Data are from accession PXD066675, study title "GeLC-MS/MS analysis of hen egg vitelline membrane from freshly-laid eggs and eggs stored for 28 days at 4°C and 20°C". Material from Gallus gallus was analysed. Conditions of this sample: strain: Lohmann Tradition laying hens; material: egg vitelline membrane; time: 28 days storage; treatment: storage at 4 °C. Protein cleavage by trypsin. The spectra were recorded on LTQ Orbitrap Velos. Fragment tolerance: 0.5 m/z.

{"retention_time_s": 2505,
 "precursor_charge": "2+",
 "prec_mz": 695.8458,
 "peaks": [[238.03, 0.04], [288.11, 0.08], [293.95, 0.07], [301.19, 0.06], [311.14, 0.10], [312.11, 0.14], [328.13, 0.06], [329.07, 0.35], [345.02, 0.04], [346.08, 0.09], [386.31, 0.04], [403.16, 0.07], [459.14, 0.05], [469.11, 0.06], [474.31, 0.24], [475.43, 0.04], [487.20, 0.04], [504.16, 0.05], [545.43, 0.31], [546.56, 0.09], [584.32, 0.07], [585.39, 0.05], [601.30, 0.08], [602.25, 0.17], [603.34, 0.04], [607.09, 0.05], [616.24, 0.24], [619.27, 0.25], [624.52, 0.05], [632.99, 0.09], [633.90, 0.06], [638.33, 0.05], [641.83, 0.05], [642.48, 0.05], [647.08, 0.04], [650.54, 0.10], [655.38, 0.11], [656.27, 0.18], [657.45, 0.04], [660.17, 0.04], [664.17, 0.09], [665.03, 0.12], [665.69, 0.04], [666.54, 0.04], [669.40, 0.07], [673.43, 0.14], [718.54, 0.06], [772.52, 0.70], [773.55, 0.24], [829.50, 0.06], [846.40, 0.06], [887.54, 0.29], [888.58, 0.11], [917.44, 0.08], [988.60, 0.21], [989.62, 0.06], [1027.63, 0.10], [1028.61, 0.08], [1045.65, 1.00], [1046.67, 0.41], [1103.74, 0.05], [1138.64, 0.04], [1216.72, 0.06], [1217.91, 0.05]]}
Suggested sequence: [+57.0215]-C[+57.0215]KGTDVQAWIR (65%); C[+57.0215]K[+57.0215]GTDVQAWIR (25%)
Localization is not certain.
Ion assignments (best match):
328.13,b2-H2O
329.07,b2-NH3
346.08,b2
386.31,b3-NH3
403.16,b3
474.31,y3
475.43,y3 M+1
487.20,b4-NH3
504.16,b4
545.43,y4
546.56,y4 M+1
601.30,b5-H2O
602.25,b5-NH3
603.34,b5-NH3 M+1
619.27,b5
655.38,y5-H2O
673.43,y5
772.52,y6
773.55,y6 M+1
829.50,b7-NH3
846.40,b7
887.54,y7
888.58,y7 M+1
917.44,b8
988.60,y8
989.62,y8 M+1
1027.63,y9-H2O
1045.65,y9
1046.67,y9 M+1
1216.72,b10
1217.91,b10 M+1